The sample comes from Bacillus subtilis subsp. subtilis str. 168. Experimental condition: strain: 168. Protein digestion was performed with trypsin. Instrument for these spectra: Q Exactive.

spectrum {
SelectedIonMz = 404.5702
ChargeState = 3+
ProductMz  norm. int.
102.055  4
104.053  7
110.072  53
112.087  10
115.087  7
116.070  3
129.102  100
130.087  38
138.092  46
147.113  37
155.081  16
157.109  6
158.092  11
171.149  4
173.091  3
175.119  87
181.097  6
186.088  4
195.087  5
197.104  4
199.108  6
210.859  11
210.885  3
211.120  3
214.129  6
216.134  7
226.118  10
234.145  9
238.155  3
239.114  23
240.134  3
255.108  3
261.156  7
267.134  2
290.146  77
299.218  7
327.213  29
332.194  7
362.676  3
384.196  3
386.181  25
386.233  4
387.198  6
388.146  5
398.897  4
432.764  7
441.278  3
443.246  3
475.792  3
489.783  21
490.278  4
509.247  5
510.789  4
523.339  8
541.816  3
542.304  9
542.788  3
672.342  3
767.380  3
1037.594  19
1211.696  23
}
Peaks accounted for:
112.087  R-NH3 immonium
129.102  y1-H2O
130.087  y1-NH3
147.113  y1
197.104  b2-NH3
214.129  b2
216.134  y2-H2O
234.145  y2
267.134  y5 2+
299.218  a3
327.213  b3
398.897  precursor-NH3 3+
432.764  b8 2+
443.246  y8 2+
489.783  b9 2+
523.339  b5
672.342  y6-NH3
1037.594  y10-H2O
1211.696  precursor
Peptide: RGLPVRGQNSK (very strong, 99%)
PTMs: none | Calculated mass: 1210.6895 Da | Error: -0.6 ppm | Intensity explained: 40% | Protein match: Small ribosomal subunit protein uS13 (rpsM, P20282) | Species: Bacillus subtilis | Observed mass: 1210.689 Da | Residues whose order the peaks leave open: R1-G2, P4-V5, G7-Q8